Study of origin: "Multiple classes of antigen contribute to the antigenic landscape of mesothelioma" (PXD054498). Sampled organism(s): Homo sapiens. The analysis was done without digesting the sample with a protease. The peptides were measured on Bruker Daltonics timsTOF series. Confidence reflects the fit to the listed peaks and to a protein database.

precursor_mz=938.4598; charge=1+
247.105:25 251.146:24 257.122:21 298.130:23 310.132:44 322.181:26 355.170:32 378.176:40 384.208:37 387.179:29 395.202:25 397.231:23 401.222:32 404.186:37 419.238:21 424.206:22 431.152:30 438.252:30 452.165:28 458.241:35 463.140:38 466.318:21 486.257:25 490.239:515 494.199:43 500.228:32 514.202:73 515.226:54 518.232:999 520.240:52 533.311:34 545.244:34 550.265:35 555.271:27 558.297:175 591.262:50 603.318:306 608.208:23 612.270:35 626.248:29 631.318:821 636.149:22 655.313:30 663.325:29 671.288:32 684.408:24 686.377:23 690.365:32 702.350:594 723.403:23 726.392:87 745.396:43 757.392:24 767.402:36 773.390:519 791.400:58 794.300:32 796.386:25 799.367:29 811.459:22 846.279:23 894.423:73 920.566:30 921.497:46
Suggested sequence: (-17.03)-QTPAHIAAF, 99%
PTMs: cyclisation to pyroglutamate on the N-terminus
Formula: C44H63N11O12
Calculated monoisotopic mass: 937.4658 Da
Explained intensity: 72%
Protein: Ankyrin repeat domain-containing protein 10 (ANKRD10, Q9NXR5)
Measured neutral mass: 937.453 Da
Order taken from the database: Q1-T2
Explained peaks: 251.146 = HI internal | 310.132 = b3 | 322.181 = AHI internal | 419.238 = PAHI internal | 490.239 = a5 | 500.228 = b5-H2O | 518.232 = b5 | 558.297 = y5 | 603.318 = a6 | 631.318 = b6 | 702.350 = b7 | 726.392 = y7 | 745.396 = a8 | 773.390 = b8